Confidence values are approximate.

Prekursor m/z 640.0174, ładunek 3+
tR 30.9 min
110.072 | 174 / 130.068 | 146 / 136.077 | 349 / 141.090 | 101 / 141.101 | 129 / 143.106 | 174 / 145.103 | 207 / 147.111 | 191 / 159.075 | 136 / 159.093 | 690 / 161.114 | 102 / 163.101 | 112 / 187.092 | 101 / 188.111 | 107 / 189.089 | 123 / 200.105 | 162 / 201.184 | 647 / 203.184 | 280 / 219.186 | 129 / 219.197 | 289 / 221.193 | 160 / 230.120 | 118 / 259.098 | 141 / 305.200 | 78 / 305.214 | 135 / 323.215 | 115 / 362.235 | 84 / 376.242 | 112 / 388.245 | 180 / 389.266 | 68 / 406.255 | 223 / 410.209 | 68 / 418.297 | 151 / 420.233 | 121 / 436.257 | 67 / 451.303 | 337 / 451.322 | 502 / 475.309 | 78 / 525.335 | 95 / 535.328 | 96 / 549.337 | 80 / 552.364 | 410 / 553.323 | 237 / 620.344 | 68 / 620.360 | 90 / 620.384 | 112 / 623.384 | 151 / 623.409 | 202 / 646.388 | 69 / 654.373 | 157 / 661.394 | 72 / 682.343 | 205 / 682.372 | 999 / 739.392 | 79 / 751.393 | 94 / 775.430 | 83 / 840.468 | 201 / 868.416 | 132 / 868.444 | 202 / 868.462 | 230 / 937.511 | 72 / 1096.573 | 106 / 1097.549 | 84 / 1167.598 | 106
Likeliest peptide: (+304.21)-TFEWLDAQATK(+304.21) (prob. 99%)
Precursor error: -8.0 ppm
Backbone bonds with an ion: 10 of 10
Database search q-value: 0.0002
Measured neutral mass: 1917.030 Da
Residues the ladder does not order: none
Labelled peaks:
159.093: immonium W
305.214: intact tag
406.255: b1
451.322: y1
525.335: a2
535.328: b2-H2O
552.364: y2
553.323: b2
623.409: y3
654.373: a3
682.372: b3
868.444: b4
937.511: y6
1096.573: b6
1167.598: b7

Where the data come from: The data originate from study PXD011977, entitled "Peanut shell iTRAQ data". Sample source (organism): Arachis hypogaea. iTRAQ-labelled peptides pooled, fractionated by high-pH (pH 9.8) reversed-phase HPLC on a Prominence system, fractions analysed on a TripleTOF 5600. Sample details: run type: fraction series; material: shell; extract: high-pH reversed-phase peptide fraction; itraq channels: mixed treatment conditions. Peptides were produced with trypsin as the protease. For these measurements the instrument was TripleTOF 5600.